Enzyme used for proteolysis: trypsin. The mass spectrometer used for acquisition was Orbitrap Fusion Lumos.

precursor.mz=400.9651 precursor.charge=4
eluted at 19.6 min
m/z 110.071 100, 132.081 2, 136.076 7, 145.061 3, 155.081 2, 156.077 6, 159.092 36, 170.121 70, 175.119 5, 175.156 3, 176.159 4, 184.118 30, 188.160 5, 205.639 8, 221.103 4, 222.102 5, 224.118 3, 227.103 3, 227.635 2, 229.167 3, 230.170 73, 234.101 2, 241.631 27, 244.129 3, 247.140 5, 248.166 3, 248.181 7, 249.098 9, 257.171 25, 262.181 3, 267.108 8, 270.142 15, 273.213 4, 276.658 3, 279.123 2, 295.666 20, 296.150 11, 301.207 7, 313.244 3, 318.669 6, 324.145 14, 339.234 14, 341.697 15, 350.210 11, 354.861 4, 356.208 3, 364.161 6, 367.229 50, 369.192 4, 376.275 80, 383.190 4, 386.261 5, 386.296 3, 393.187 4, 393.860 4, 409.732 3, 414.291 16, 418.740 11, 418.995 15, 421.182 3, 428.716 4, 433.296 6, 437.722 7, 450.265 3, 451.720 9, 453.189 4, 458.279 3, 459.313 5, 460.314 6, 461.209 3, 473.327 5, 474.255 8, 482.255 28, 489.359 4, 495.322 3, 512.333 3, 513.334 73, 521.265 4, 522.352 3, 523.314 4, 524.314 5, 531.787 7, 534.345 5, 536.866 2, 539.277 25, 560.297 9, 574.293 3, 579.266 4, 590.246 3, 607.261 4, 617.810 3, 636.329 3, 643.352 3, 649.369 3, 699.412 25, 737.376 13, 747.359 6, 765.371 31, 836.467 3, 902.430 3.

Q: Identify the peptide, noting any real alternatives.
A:
1) (tmt)-HN(deam)GPEHWHK(tmt), firm

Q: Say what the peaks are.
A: 376.275 -> y1 | 513.334 -> y2 | 257.171 -> y2++ | 699.412 -> y3 | 350.210 -> y3++ | 836.467 -> y4 | 418.740 -> y4++ | 531.787 -> y6++ | 354.861 -> y6+++ | 560.297 -> y7++ | 617.810 -> y8++ | 367.229 -> b1 | 184.118 -> b1++ | 482.255 -> b2 | 241.631 -> b2++ | 539.277 -> b3 | 270.142 -> b3++ | 636.329 -> b4 | 318.669 -> b4++ | 765.371 -> b5 | 383.190 -> b5++ | 902.430 -> b6 | 451.720 -> b6++ | 495.322 -> y2-H2O | 341.697 -> y3-NH3++ | 474.255 -> y5-H2O++ | 521.265 -> b3-H2O | 747.359 -> b5-H2O | 339.234 -> a1 | 737.376 -> a5 | 155.081 -> internal GP | 227.103 -> internal PE | 249.098 -> internal EH-H2O | 267.108 -> internal EH | 296.150 -> internal HW-CO | 324.145 -> internal HW | 364.161 -> internal PEH | 421.182 -> internal GPEH | 453.189 -> internal EHW | 590.246 -> internal EHWH | 110.071 -> imm(H) | 159.092 -> imm(W) | 230.170 -> tag ion

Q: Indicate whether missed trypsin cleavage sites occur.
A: None were missed.

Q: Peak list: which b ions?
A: b1, b2, b3, b4, b5 and b6.